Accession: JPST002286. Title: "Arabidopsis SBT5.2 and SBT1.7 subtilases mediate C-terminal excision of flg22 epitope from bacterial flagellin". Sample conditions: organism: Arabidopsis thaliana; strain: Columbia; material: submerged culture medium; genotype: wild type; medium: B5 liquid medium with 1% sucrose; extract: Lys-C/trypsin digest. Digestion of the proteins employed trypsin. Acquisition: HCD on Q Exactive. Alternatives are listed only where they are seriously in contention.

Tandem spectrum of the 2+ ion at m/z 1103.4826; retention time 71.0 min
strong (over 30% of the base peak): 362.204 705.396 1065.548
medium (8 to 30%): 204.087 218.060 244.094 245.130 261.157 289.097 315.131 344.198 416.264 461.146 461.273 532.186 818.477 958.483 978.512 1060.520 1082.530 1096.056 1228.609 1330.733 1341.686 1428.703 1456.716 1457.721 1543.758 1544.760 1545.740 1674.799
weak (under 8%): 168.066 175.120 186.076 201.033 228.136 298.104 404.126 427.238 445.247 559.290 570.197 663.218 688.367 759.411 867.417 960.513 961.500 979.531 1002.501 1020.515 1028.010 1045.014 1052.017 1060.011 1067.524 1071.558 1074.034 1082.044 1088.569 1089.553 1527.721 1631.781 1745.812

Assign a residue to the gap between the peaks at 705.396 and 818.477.
gap=113.081; residue=leucine or isoleucine (L/I); residue mass=113.084

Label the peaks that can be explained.
y2 (261.157) | y3 (362.204) | y4 (461.273) | y6 (705.396) | y7 (818.477) | y8 (978.512) | y9 (1065.548) | y10 (1228.609) | y11 (1341.686) | y12 (1456.716) | y13 (1543.758) | y14 (1674.799) | y15 (1745.812) | b2 (218.060) | b4 (461.146) | b5 (532.186) | b6 (663.218) | y3-H2O (344.198) | y6-NH3 (688.367) | y8-H2O (960.513) | internal QD (244.094) | internal PF (245.130) | internal C[Carbamidomethyl]Q (289.097) | internal QDA (315.131) | internal C[Carbamidomethyl]QD (404.126) | internal PFVT (445.247) | internal PFVTN (559.290) | y12 13C (1457.721) | y13 13C (1544.760)

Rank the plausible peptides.
GC[Carbamidomethyl]QDAMSDLYSC[Carbamidomethyl]LPFVTNK
Match confidence: 99%

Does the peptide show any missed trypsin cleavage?
There are none.

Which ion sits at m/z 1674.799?
Peak at m/z 1674.799, assigned y14: the last 14 residues (MSDLYSCLPFVTNK), charge 1+.

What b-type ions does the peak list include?
b2, b4, b5 and b6.

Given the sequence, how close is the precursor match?
The mass error is -1.5 ppm, as the calculated m/z is 1103.4843.